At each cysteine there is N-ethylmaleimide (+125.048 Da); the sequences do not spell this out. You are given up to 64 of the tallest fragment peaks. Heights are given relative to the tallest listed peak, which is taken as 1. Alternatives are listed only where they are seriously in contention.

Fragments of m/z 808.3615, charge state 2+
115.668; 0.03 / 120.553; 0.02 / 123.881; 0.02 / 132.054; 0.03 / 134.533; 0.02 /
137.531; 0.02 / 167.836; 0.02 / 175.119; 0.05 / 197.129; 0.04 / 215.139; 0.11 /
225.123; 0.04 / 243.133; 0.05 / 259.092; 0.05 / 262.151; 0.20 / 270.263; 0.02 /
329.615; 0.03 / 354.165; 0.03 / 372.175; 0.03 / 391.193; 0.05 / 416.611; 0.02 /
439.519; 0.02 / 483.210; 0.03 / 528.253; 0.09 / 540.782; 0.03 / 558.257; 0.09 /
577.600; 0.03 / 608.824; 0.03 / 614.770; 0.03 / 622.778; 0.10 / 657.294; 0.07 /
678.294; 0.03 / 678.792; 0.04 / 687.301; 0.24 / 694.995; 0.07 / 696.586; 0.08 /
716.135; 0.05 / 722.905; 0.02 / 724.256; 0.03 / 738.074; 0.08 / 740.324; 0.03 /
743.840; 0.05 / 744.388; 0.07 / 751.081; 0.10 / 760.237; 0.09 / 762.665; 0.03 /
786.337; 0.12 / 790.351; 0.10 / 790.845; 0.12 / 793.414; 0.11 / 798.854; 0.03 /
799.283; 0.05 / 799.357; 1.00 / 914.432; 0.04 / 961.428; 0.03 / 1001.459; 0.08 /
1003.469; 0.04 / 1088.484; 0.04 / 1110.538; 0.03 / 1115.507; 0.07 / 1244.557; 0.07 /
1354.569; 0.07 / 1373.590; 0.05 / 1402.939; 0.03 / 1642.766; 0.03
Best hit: EIEENSKEEHESR
Estimated confidence: 99%
Next best: none
PTMs: none; Formula: C64H102N20O29; Precursor error: -2.3 ppm; Bond coverage: 12 of 12; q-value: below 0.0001; Protein match: Ciz1 zinc finger protein, isoform A (Ciz1, Q9VT61); Protein positions: 526-538; Organism: Drosophila melanogaster; Neutral mass: 1614.708 Da; Order not fixed by the main ion series: none
Labelled peaks:
m/z 175.119: y1
m/z 262.151: y2
m/z 391.193: y3
m/z 528.253: y4
m/z 657.294: y5
m/z 786.337: y6
m/z 914.432: y7
m/z 1001.459: y8
m/z 1115.507: y9
m/z 558.257: y9^2
m/z 1244.557: y10
m/z 622.778: y10^2
m/z 1373.590: y11
m/z 687.301: y11^2
m/z 743.840: y12^2
m/z 243.133: b2
m/z 372.175: b3
m/z 1088.484: b9
m/z 1354.569: b11
m/z 678.294: y11-H2O^2
m/z 678.792: y11-NH3^2
m/z 225.123: b2-H2O
m/z 354.165: b3-H2O
m/z 483.210: b4-H2O
m/z 215.139: a2
m/z 799.357: p-H2O^2
m/z 259.092: EE internal

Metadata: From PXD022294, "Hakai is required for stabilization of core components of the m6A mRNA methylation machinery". The sample comes from Drosophila melanogaster. The protease here was trypsin. Fragmentation by HCD; spectra measured on Q Exactive Plus.